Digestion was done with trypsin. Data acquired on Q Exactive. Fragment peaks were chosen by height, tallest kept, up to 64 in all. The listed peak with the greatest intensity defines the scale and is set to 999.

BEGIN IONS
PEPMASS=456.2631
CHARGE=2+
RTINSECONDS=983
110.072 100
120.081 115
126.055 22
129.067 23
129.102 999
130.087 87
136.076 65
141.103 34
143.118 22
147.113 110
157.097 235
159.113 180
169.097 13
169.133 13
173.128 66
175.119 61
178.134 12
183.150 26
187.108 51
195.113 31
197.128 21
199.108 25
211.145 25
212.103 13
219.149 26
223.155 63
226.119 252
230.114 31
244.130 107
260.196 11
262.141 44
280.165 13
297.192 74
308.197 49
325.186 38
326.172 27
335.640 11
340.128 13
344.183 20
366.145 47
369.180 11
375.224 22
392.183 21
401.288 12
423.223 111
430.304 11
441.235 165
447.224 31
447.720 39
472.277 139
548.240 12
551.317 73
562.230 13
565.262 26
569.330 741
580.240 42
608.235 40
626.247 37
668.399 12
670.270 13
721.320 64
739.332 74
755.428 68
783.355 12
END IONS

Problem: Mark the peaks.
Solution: 147.113 -> y1 +K; 262.141 -> y2 +D; 375.224 -> y3 +L; 472.277 -> y4 +P; 569.330 -> y5 +P; 668.399 -> y6 +V; 755.428 -> y7 +S; 157.097 -> b2 +GV; 244.130 -> b3 +S; 130.087 -> y1-NH3; 551.317 -> y5-H2O; 226.119 -> b3-H2O; 325.186 -> b4-H2O; 129.102 -> a2; 159.113 -> int. VS-CO; 169.097 -> int. VS-H2O; 169.133 -> int. VP-CO; 183.150 -> int. PL-CO; 187.108 -> int. VS; 195.113 -> int. PP; 197.128 -> int. VP; 211.145 -> int. PL; 308.197 -> int. PPL; 326.172 -> int. PLD; 423.223 -> int. PPLD

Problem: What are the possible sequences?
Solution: GVSVPPLDK, confident

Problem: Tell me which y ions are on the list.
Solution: y1, y2, y3, y4, y5, y6 and y7.

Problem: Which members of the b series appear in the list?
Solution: b2 and b3.

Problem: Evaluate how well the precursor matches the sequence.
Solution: That is an error of -0.8 ppm, since the calculated m/z is 456.2635.